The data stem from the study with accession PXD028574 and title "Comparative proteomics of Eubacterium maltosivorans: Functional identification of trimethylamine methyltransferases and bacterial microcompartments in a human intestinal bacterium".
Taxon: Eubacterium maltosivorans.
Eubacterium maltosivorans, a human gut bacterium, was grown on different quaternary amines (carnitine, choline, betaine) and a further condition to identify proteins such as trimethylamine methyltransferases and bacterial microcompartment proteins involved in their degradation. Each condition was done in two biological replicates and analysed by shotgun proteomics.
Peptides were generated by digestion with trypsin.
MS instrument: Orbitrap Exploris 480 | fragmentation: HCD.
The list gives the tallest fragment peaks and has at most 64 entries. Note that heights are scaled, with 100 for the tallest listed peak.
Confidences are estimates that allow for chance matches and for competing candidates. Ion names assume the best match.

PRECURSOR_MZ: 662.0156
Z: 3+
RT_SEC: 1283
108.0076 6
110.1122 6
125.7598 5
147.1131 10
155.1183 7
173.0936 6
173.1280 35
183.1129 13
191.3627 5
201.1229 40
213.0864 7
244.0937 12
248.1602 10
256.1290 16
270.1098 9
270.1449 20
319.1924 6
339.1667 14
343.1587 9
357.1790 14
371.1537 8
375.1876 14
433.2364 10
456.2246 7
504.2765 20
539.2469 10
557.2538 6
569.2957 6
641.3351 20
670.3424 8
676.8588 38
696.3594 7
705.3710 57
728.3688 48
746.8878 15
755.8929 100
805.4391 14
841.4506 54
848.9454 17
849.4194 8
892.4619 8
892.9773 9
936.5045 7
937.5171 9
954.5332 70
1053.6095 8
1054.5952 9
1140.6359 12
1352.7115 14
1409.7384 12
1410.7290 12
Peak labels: 147.1131 is y1; 248.1602 is y2; 319.1924 is y3; 433.2364 is y4; 504.2765 is y5; 641.3351 is y6; 728.3688 is y7; 841.4506 is y8; 954.5332 is y9; 1053.6095 is y10; 1140.6359 is y11; 1352.7115 is y13; 676.8588 is y13²⁺; 1409.7384 is y14; 705.3710 is y14²⁺; 755.8929 is y15²⁺; 848.9454 is y17²⁺; 892.4619 is y18²⁺; 201.1229 is b2; 375.1876 is b4; 937.5171 is y9-NH3; 696.3594 is y14-H2O²⁺; 746.8878 is y15-H2O²⁺; 183.1129 is b2-H2O; 270.1449 is b3-H2O; 357.1790 is b4-H2O; 173.1280 is a2; 173.0936 is internal-AT; 213.0864 is internal-PD; 256.1290 is internal-TGP; 270.1098 is internal-GPD; 371.1537 is internal-TGPD
Call: LSSSVTGPDSVILSHANATK (confidence 0.99)
Monoisotopic mass: 1983.0273 Da
Backbone bonds with an ion: 17 of 19
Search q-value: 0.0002
Precursor neutral mass: 1983.025 Da
Order not fixed by the main ion series: L1-S2, P8-D9